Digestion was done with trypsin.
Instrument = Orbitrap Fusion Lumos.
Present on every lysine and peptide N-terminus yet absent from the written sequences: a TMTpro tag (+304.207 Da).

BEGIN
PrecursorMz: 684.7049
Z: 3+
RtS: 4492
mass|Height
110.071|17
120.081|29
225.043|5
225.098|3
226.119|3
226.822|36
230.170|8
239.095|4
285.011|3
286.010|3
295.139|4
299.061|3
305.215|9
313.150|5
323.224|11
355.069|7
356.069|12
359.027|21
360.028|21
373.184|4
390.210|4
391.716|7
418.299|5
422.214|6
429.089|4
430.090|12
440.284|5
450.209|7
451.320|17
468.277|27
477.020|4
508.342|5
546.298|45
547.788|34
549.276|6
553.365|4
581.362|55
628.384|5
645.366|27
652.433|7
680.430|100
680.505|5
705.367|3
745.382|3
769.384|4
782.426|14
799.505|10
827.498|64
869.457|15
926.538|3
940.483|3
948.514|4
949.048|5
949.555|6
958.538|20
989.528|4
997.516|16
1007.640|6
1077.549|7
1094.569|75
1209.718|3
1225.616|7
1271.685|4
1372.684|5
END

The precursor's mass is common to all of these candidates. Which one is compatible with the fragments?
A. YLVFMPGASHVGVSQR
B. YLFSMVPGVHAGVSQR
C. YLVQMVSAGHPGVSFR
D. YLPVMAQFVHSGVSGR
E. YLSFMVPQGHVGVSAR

Option A. Number of matched b and y ions: 16 for A, 5 for B, 4 for C, 2 for D and 4 for E.

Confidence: firm, 99%
What each peak is:
m/z 110.07: imm H
m/z 120.08: imm F
m/z 225.10: internal-SH
m/z 226.12: internal-PGA
m/z 305.22: whole tag
m/z 313.15: internal-PGAS
m/z 373.18: y3-17
m/z 390.21: y3
m/z 391.72: y7^2
m/z 440.28: a1
m/z 450.21: internal-PGASH
m/z 468.28: b1
m/z 546.30: y5
m/z 547.79: y11^2
m/z 549.28: internal-PGASHV
m/z 553.37: a2
m/z 581.36: b2
m/z 645.37: y6
m/z 652.43: a3
m/z 680.43: b3
m/z 782.43: y7
m/z 799.51: a4
m/z 827.50: b4
m/z 869.46: y8
m/z 958.54: b5
m/z 997.52: y10
m/z 1077.55: y11-17
m/z 1094.57: y11
m/z 1225.62: y12
m/z 1372.68: y13